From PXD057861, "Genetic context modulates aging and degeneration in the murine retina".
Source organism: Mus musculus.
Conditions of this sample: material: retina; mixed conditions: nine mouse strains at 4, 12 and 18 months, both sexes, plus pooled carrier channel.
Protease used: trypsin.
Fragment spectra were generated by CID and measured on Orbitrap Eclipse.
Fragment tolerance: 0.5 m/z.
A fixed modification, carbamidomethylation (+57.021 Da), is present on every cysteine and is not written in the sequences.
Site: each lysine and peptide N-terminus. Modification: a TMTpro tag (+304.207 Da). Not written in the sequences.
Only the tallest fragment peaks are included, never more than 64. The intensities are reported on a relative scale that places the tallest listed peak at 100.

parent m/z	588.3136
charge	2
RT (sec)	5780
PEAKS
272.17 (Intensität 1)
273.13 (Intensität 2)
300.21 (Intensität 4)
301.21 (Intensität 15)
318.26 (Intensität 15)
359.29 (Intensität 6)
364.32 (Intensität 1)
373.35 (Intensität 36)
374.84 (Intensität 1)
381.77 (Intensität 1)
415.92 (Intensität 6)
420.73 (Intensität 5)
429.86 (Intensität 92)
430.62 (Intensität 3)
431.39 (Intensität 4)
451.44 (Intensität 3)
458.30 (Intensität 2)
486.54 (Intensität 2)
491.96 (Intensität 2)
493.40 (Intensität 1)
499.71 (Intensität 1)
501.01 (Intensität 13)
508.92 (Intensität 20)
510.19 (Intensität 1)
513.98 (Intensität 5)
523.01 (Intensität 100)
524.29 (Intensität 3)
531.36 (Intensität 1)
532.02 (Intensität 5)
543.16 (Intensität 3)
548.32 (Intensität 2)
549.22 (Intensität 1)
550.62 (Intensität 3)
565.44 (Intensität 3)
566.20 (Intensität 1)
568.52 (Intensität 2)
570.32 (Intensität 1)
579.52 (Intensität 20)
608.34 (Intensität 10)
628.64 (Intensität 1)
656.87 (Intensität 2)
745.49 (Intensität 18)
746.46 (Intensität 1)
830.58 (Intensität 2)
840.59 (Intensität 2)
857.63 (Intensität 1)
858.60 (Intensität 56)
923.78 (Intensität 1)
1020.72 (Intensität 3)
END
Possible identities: {"MGDHLWI": "98%"}
Modifications: only the fixed ones
Formula: C48[13C]7H83N11[15N]2O13S
Calculated mass: 1174.6130 Da
Precursor error: -0.3 ppm
Intensity explained: 77%
Marked peaks: [(523.01, "b6^2"), (429.86, "b5^2"), (858.60, "b5"), (373.35, "b4^2"), (579.52, "p-H2O^2"), (745.49, "b4"), (301.21, "y2-NH3"), (318.26, "y2"), (608.34, "b3"), (300.21, "y2-H2O"), (431.39, "y3"), (568.52, "y4"), (830.58, "a5"), (746.46, "b4+i")]